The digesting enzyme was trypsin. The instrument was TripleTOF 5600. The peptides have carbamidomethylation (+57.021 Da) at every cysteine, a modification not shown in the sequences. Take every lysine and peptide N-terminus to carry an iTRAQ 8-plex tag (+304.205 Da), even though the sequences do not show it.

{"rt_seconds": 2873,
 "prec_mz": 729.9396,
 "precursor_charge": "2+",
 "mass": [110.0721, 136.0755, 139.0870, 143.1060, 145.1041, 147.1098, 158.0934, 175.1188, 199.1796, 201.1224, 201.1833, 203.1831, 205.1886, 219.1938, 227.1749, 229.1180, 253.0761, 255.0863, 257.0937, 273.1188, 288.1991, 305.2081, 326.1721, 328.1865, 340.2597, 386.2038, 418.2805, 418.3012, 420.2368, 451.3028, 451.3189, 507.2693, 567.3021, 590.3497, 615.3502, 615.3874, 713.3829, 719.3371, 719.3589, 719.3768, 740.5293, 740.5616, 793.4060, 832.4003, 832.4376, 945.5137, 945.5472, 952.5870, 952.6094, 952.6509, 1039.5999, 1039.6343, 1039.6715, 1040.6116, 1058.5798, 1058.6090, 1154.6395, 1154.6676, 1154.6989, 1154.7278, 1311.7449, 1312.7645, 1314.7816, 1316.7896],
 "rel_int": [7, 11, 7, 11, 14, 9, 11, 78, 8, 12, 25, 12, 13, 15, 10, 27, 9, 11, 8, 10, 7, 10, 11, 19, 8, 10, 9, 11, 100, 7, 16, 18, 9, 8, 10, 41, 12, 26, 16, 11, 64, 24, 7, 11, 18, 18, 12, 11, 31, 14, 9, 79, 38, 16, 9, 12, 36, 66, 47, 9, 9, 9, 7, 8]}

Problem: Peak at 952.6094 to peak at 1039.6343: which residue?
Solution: Here the gap is 87.0249, a match for serine (S) with its residue mass of 87.0320.

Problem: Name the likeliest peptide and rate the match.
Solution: DSPDLLLLLR (confidence 99%)

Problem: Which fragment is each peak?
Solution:
175.1188 → y1
288.1991 → y2
740.5293 → y6
952.6094 → y8
1039.6343 → y9
420.2368 → b1
507.2693 → b2
719.3589 → b4
832.4376 → b5
945.5137 → b6
1058.6090 → b7
158.0934 → y1-NH3
1040.6116 → b7-H2O
340.2597 → LLL internal
305.2081 → intact tag

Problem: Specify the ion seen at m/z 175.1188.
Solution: At m/z 175.1188: y1, corresponding to the last residue (R), charge 1+.